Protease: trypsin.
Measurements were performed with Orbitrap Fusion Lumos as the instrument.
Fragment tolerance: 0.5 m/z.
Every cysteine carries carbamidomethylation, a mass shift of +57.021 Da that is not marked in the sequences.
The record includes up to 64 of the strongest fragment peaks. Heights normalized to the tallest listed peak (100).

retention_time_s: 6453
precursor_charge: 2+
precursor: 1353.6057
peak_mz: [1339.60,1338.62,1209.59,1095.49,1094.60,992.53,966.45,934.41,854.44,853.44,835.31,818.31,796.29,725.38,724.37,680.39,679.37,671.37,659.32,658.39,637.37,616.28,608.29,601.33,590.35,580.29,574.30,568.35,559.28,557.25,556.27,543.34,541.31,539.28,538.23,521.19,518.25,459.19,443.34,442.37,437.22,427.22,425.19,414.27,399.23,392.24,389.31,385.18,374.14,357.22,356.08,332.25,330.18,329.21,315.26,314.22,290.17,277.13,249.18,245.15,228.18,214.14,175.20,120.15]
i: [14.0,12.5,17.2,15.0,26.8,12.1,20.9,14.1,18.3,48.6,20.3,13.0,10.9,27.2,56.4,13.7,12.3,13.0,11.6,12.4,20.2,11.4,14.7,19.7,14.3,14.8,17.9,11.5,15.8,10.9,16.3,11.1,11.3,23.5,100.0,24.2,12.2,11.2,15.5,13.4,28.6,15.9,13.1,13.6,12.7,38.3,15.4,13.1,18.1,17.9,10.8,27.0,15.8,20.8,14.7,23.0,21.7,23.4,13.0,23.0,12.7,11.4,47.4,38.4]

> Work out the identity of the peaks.
175.20 (y1+ +R), 290.17 (y2+ +D), 437.22 (y3+ +F), 538.23 (y4+ +T), 637.37 (y5+ +V), 724.37 (y6+ +S), 853.44 (y7+ +E), 966.45 (y8+ +I), 1094.60 (y9+ +Q), 1209.59 (y10+ +D), 1338.62 (y11+ +E), 277.13 (b2+ +FE), 392.24 (b3+ +D), 521.19 (b4+ +E), 608.29 (b5+ +S), 835.31 (b7+ +LN), 934.41 (b8+ +V), 374.14 (b3-H2O+), 818.31 (b7-NH3+), 249.18 (a2+), 580.29 (a5+), 539.28 (y4+ iso1), 725.38 (y6+ iso1), 854.44 (y7+ iso1), 1095.49 (y9+ iso1)

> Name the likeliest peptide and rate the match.
1. FEDESLNVGDYVEDQIESVTFDR, probability 0.99

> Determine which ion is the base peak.
For m/z 538.23, the assignment is y4+: the last 4 residues (TFDR), charge 1+.

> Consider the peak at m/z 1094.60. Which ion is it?
It is y9+ at m/z 1094.60: the last 9 residues (QIESVTFDR), charge 1+.

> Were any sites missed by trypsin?
Count: 0.